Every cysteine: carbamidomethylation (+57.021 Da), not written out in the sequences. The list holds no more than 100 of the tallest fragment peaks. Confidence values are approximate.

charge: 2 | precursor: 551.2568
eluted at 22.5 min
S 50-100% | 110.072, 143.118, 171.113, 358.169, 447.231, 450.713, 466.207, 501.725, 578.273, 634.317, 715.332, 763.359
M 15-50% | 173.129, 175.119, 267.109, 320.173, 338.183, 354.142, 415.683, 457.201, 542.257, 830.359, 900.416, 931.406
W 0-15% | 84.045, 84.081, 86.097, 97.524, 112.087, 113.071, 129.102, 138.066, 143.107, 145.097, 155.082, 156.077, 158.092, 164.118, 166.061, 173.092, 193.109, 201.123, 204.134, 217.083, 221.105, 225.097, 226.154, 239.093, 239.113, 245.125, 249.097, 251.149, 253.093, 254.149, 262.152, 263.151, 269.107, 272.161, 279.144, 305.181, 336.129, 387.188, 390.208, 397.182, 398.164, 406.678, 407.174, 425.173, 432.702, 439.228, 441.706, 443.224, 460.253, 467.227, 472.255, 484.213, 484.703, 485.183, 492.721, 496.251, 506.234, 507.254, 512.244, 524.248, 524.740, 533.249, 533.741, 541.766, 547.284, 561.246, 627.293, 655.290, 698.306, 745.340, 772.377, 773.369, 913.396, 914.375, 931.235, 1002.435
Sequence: VATDHMGQSR
Probability correct: 0.99
Competing matches: n/a
Matched intensity: 64%
Bonds covered: 9 of 9
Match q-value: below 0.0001
Residues whose order the peaks leave open: none
Explained peaks: {"immonium Q-NH3": 84.045, "immonium H": 110.072, "immonium R-NH3": 112.087, "a2": 143.118, "int(AT-CO)": 145.097, "int(AT-H2O)": 155.082, "y1-NH3": 158.092, "b2": 171.113, "int(AT)": 173.092, "y1": 175.119, "int(TD)": 217.083, "int(DH-CO)": 225.097, "y2-NH3": 245.125, "int(DH)": 253.093, "b3-H2O": 254.149, "y2": 262.152, "int(HM)": 269.107, "b3": 272.161, "int(TDH-H2O)": 336.129, "int(TDH)": 354.142, "y6²⁺": 358.169, "b4": 387.188, "y3": 390.208, "y7-H2O²⁺": 406.678, "y7-NH3²⁺": 407.174, "y7²⁺": 415.683, "y4": 447.231, "y8-H2O²⁺": 457.201, "y8²⁺": 466.207, "int(TDHM)": 485.183, "y9-H2O²⁺": 492.721, "a5": 496.251, "y9²⁺": 501.725, "b5-H2O": 506.234, "b5": 524.248, "precursor-H2O²⁺": 542.257, "y5-NH3": 561.246, "y5": 578.273, "a6": 627.293, "b6": 655.290, "y6-NH3": 698.306, "y6": 715.332, "y7": 830.359, "y8-H2O": 913.396, "y8-NH3": 914.375, "y8": 931.406, "y9": 1002.435}
Likely co-fragmented peptide: SLHESSPSTR, charge 2, m/z 550.77; its peaks: b2 201.123, b3 338.183, y4 460.253, b4 467.227, y5 547.284, y6 634.317, y7 763.359, y8 900.416

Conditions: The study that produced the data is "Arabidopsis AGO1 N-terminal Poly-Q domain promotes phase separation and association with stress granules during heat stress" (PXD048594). The sample was obtained from Arabidopsis thaliana. Sample conditions: material: seedlings, GFP immunoprecipitate. Enzyme: trypsin. Spectra from Q Exactive Plus.